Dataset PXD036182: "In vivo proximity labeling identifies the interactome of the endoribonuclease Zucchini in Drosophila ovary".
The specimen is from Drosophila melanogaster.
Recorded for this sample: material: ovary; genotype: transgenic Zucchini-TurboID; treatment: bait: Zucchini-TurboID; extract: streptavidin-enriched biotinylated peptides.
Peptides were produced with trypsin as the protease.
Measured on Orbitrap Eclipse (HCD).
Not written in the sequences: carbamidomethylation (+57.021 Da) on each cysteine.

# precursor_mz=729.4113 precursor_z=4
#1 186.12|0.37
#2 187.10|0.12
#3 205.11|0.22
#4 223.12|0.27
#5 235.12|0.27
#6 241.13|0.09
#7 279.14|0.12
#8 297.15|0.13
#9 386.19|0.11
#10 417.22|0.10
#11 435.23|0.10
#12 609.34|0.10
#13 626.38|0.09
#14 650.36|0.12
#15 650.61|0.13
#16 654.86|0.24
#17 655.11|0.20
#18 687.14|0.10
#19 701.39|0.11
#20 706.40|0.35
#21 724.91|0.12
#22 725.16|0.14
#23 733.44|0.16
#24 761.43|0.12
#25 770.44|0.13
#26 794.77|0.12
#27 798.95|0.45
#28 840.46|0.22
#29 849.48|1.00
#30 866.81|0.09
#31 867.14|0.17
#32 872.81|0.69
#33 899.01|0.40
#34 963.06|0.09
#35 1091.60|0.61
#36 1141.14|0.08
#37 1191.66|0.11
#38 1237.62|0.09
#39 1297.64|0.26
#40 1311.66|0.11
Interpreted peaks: 186.12 [internal GK]; 235.12 [internal PH]; 386.19 [internal PCK]; 435.23 [internal PHTV]; 609.34 [b11^2]; 626.38 [y12^2]; 654.86 [y24^4]; 655.11 [y24^4 13C]; 706.40 [y13^2]; 724.91 [precursor-H2O^4]; 725.16 [precursor-NH3^4]; 733.44 [b7]; 770.44 [y14^2]; 794.77 [y22^3]; 798.95 [y15^2]; 840.46 [y23^3]; 849.48 [y16^2]; 872.81 [y24^3]; 899.01 [y17^2]; 963.06 [y18^2]; 1091.60 [y20^2]; 1141.14 [y21^2]; 1191.66 [y22^2]
ID: IGKPHTVPCKVTGKCGSVSVRLIPAPR 0.90
Mods: only the fixed ones
Share of listed intensity explained: 72%
Cleavages seen: 12 of 26
From protein: Small ribosomal subunit protein uS5 (RpS2, P31009)
Position in protein: 157-183
Measured neutral mass: 2913.616 Da
Order not shown by the fragments: I1-K3, P8-C9, G16-R27